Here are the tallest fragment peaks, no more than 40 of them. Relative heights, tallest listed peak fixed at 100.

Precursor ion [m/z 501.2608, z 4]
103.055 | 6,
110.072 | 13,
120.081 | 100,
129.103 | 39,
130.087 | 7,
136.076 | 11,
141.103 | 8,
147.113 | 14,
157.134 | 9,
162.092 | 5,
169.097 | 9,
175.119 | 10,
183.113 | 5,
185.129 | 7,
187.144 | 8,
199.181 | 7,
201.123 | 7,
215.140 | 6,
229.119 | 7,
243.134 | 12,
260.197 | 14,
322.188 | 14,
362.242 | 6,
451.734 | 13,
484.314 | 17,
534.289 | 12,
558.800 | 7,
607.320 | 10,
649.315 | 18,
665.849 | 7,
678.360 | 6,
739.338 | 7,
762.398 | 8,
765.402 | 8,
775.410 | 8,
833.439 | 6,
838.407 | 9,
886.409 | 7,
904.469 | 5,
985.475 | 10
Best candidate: FSQSHLDAVLAALDGDKSK, probability 0.99
Modifications: none; Calculated mass: 2001.0167 Da; Error: -1.3 ppm; Explained intensity: 57%; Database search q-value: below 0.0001; Species: Neurospora crassa; Residues whose order the peaks leave open: F1-A8, G15-D16, K17-S18
Ions assigned: 147.113 [y1]; 362.242 [y3]; 534.289 [y5]; 649.315 [y6]; 762.398 [y7]; 833.439 [y8]; 904.469 [y9]; 886.409 [b8]; 985.475 [b9]; 129.103 [y1-H2O]; 130.087 [y1-NH3]; 157.134 [internal LA-CO]; 185.129 [internal LA]; 201.123 [internal LD-CO]; 229.119 [internal LD]; 110.072 [H immonium]; 120.081 [F immonium]

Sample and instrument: The sample material stems from Neurospora crassa. Sample conditions: strain: FGSC 2489; genotype: wild type; medium: Vogel's salts, pre-grown on 2% sucrose; treatment: D-galacturonic acid + L-rhamnose; dose: 1 mM each; time: 2 minute. The peptides result from digestion with trypsin. The instrument used was Q Exactive.